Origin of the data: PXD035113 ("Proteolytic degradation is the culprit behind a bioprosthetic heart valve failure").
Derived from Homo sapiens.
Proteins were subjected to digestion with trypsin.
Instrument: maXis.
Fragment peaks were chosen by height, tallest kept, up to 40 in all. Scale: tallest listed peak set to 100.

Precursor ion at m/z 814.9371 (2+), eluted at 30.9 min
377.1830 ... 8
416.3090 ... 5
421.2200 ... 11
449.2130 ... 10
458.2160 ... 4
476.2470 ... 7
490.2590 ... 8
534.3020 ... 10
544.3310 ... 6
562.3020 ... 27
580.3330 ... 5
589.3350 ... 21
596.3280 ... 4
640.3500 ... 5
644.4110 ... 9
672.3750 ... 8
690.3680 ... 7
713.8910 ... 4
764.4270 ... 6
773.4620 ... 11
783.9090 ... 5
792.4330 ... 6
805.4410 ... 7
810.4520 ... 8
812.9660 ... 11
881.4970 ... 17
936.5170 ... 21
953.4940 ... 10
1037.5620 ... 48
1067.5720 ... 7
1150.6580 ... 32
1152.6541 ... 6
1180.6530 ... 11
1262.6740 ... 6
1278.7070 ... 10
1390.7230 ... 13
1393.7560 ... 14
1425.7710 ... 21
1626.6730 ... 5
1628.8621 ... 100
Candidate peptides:
1. (-17.03)-QSHILWALTGHVQR (probable)
Modifications: cyclisation to pyroglutamate on the N-terminus | Formula: C74H113N23O19 | Cleavages seen: 5 of 13 | From protein: Angiopoietin-like protein 8 (ANGPTL8, Q6UXH0) | Residues: 159-172 | Protein's organism: Homo sapiens | Measured neutral mass: 1627.860 Da | Order not shown by the fragments: Q1-I4, L8-T9, G10-R14
Annotation:
377.1830 ... 8 ?
416.3090 ... 5 ?
421.2200 ... 11 a4
449.2130 ... 10 b4
458.2160 ... 4 ?
476.2470 ... 7 ?
490.2590 ... 8 ?
534.3020 ... 10 a5
544.3310 ... 6 ?
562.3020 ... 27 b5
580.3330 ... 5 ?
589.3350 ... 21 ?
596.3280 ... 4 y5
640.3500 ... 5 ?
644.4110 ... 9 ?
672.3750 ... 8 ?
690.3680 ... 7 ?
713.8910 ... 4 ?
764.4270 ... 6 ?
773.4620 ... 11 ?
783.9090 ... 5 ?
792.4330 ... 6 y7-H2O
805.4410 ... 7 ?
810.4520 ... 8 y7
812.9660 ... 11 ?
881.4970 ... 17 y8
936.5170 ... 21 ?
953.4940 ... 10 ?
1037.5620 ... 48 ?
1067.5720 ... 7 y9
1150.6580 ... 32 ?
1152.6541 ... 6 ?
1180.6530 ... 11 y10
1262.6740 ... 6 ?
1278.7070 ... 10 ?
1390.7230 ... 13 ?
1393.7560 ... 14 ?
1425.7710 ... 21 ?
1626.6730 ... 5 ?
1628.8621 ... 100 p
Likely also present: VTFQLTYEEVLKR, 2+, precursor 813.45. Ions: b4 476.25, b5 589.34, y5 644.41, y7 936.52, y8 1037.56, y10 1278.71, y11 1425.77